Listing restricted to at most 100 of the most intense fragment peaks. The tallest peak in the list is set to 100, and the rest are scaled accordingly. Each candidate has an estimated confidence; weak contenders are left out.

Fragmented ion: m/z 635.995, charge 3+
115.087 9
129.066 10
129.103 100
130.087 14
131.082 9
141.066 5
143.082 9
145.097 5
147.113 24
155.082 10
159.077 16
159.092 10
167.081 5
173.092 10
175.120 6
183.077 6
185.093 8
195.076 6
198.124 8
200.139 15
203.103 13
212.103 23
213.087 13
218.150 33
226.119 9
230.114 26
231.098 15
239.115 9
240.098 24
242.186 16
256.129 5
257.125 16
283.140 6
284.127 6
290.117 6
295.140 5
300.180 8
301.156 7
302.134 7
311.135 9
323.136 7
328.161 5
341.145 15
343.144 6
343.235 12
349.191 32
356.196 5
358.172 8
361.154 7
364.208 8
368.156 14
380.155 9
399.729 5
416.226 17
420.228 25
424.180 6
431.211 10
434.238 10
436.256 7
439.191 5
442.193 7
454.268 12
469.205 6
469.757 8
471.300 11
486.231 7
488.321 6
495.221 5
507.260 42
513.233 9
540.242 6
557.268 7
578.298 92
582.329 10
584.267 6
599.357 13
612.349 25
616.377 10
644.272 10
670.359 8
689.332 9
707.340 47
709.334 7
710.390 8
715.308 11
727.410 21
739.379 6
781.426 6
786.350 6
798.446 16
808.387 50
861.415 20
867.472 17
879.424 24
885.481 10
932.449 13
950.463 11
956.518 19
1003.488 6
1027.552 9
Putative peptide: KLTQQQASAAATEASAMAK [secure, 99%]
Elemental formula: C78H136N24O29S
Monoisotopic mass: 1904.9626 Da
From protein: F-box-like/WD repeat-containing protein TBL1Y (TBL1Y, Q9BQ87)
Fragment annotation:
  147.113 y1
  218.150 y2
  349.191 y3
  420.228 y4
  507.260 y5
  578.298 y6
  707.340 y7
  808.387 y8
  879.424 y9
  950.463 y10
  242.186 b2
  343.235 b3
  599.357 b5
  300.180 b5²⁺
  727.410 b6
  364.208 b6²⁺
  798.446 b7
  399.729 b7²⁺
  885.481 b8
  956.518 b9
  1027.552 b10
  129.103 y1-H2O
  130.087 y1-NH3
  200.139 y2-H2O
  689.332 y7-H2O
  861.415 y9-H2O
  431.211 y9-H2O²⁺
  932.449 y10-H2O
  1003.488 y11-H2O
  454.268 b4-NH3
  582.329 b5-NH3
  710.390 b6-NH3
  781.426 b7-NH3
  867.472 b8-H2O
  434.238 b8-H2O²⁺
  469.757 b9-H2O²⁺
  115.087 internal AA-CO
  131.082 internal AS-CO
  141.066 internal AS-H2O
  143.082 internal AA
  145.097 internal AT-CO
  155.082 internal AT-H2O
  159.077 internal AS
  173.092 internal AT
  203.103 internal TE-CO
  212.103 internal TQ-H2O
  213.087 internal TE-H2O
  230.114 internal TQ
  231.098 internal TE
  257.125 internal QQ
  284.127 internal ATE-H2O
  290.117 internal SAM
  302.134 internal ATE
  328.161 internal QQA
  358.172 internal TQQ
  361.154 internal ASAM
  486.231 internal TQQQ

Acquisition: Taxonomy: Homo sapiens. The data were collected using HCD fragmentation.